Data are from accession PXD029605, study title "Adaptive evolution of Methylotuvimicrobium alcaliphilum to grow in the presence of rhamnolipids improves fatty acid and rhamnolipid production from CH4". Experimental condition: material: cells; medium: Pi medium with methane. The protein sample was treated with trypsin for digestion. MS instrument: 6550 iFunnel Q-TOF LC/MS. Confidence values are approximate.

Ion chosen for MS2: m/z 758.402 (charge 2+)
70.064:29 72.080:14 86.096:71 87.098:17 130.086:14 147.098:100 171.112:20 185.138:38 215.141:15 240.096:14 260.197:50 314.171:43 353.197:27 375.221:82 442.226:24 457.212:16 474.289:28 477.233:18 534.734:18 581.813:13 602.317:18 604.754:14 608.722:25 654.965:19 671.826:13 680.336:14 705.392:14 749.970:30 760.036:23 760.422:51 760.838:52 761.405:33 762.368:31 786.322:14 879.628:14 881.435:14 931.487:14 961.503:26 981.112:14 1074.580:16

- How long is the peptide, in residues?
  Number of residues: 13.

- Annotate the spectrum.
  - y2 +IK, 260.197
- y3 +D, 375.221
- y4 +V, 474.289
- y8, 961.503
- y9 +L, 1074.580
- b3 +LAE, 314.171
- b4 +Q, 442.226
- y1-17, 130.086
- V immonium, 72.080
- L/I immonium, 86.096
- L/I immonium iso1, 87.098

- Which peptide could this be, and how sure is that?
  LAEQLEQMVVDIK
Confidence: 0.99